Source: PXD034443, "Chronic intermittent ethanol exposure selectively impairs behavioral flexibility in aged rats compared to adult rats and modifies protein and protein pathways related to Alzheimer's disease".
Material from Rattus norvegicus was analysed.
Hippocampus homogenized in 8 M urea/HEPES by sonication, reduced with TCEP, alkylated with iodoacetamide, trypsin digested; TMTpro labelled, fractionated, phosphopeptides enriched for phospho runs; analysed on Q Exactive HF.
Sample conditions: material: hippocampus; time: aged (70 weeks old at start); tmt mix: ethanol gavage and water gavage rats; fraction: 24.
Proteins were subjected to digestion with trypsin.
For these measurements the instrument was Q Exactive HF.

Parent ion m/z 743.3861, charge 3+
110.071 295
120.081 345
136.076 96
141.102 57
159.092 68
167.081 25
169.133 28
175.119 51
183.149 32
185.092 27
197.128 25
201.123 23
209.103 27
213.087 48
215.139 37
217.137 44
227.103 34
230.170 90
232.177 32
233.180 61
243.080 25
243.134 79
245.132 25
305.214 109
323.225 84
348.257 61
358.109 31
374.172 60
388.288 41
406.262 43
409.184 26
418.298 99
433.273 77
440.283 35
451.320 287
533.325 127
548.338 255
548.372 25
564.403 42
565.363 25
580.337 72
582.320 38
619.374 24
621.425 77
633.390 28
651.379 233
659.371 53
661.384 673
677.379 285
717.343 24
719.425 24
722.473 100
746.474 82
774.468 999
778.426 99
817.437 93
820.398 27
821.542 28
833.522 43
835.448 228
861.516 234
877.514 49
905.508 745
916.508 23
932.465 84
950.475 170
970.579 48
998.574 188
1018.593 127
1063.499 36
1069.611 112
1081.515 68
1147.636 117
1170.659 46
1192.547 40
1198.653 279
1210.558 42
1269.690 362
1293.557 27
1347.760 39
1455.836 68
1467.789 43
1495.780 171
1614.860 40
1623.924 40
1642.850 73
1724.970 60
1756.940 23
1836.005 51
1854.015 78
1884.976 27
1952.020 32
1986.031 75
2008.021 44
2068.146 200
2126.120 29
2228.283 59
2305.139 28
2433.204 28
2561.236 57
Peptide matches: {"[TMTpro]-IDQLMIEMDGTEN[Ammonia-loss]K[TMTpro]": 0.75}
Precursor neutral mass: 2227.136 Da
Marked peaks: 774.468 (b4); 905.508 (b5); 661.384 (b3); 451.320 (y1); 677.379 (y3); 548.338 (y2); 835.448 (y5); 950.475 (y6); 1018.593 (b6); 533.325 (b2); 1147.636 (b7); 305.214 (tag ion); 418.298 (b1); 778.426 (y4); 817.437 (y5-H2O); 932.465 (y6-H2O); 746.474 (a4); 243.134 (internal-IE); 1081.515 (y7); 374.172 (internal-MIE); 659.371 (y3-H2O); 877.514 (a5); 217.137 (internal-LM-CO); 1210.558 (y8); 1192.547 (y8-H2O); 215.139 (internal-IE-CO); 1063.499 (y7-H2O); 633.390 (a3); 245.132 (internal-LM)